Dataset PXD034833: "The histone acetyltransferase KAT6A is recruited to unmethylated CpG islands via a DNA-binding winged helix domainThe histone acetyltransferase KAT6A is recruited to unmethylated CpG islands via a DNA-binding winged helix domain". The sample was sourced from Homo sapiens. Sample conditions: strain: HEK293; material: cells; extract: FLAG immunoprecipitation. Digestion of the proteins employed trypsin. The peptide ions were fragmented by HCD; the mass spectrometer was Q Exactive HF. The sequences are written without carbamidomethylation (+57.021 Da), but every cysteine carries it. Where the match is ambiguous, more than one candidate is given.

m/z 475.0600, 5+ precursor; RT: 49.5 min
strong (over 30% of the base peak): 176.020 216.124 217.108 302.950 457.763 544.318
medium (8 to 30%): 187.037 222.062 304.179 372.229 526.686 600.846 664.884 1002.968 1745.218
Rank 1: FRPVLKLTEDEEGNAKLQQR
Certainty: fairly high, 90%
Modified residues: none
Monoisotopic mass: 2370.2656 Da
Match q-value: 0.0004
Measured neutral mass: 2370.264 Da
Order not fixed by the main ion series: F1-R2, P3-E12, G13-N14, A15-K16, Q18-R20
Assigned peaks:
216.12 → y3^2
304.18 → b2
372.23 → y6^2
457.76 → y8^2
544.32 → y4